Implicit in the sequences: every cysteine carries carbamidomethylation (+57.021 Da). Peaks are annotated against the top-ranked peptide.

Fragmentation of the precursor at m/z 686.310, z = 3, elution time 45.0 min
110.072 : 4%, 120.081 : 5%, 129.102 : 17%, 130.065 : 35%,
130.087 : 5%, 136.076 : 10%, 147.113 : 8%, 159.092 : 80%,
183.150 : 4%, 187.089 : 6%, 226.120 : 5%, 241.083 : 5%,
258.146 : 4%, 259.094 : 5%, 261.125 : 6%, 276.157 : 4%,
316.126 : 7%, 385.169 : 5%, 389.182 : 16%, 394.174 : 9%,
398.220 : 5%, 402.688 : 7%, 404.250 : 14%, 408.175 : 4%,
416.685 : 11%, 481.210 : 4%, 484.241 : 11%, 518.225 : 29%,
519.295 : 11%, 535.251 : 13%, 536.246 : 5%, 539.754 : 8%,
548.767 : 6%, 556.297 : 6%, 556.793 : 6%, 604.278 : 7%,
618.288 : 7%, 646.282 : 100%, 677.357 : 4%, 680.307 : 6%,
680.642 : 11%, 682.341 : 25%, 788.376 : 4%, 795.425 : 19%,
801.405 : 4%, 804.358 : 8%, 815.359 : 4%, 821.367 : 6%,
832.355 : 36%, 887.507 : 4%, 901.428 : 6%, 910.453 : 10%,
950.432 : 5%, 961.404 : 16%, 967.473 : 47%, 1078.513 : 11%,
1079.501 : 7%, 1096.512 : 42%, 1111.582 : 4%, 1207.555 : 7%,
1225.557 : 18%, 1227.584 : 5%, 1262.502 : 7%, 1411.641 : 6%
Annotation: none made
Top hit: not identified

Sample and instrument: Source organism: Mus musculus. Recorded for this sample: material: primary myoblasts; genotype: floxed control (Tnf flox); time: 2 days differentiation; extract: nuclear protein fraction. Peptides were produced with trypsin as the protease. Acquired on Orbitrap Exploris 480 with HCD.